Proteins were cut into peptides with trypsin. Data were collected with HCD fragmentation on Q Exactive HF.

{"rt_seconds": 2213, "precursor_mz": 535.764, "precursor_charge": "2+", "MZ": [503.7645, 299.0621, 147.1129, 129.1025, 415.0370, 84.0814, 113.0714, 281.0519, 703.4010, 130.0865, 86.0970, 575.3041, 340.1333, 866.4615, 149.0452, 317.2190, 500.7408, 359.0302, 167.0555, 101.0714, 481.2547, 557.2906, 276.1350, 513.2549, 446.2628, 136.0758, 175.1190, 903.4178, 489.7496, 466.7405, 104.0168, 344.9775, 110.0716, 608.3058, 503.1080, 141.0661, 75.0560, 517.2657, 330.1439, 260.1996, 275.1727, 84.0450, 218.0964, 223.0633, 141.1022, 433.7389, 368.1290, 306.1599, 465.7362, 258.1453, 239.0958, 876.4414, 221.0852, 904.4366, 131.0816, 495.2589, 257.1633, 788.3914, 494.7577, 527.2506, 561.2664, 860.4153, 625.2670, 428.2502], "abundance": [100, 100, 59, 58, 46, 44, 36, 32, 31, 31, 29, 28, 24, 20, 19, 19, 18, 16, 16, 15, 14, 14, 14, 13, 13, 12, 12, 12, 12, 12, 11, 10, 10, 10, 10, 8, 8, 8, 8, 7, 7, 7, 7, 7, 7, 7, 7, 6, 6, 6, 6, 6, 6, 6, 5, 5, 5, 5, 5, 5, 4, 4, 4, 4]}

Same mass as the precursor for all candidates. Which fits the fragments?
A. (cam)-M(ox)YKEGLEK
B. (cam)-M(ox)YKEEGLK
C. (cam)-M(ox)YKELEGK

B, that is, (cam)-M(ox)YKEEGLK. Matches (b and y ions) = 8 for A, 10 for B and 8 for C.

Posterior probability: 0.90
Peak identities: imm E-H2O = 84.0450 | imm K-NH3 = 84.0814 | imm L/I = 86.0970 | y1-H2O = 129.1025 | y1-NH3 = 130.0865 | imm Y = 136.0758 | y1 = 147.1129 | y2 = 260.1996 | y3 = 317.2190 | a2 = 340.1333 | b2 = 368.1290 | y4-H2O = 428.2502 | y7²⁺ = 433.7389 | y4 = 446.2628 | precursor-CH4SO²⁺ = 503.7645 | precursor-NH3²⁺ = 527.2506 | y5-H2O = 557.2906 | b4-CH4SO = 561.2664 | y5 = 575.3041 | b4 = 625.2670 | y6 = 703.4010 | b7-CH4SO = 860.4153 | y7 = 866.4615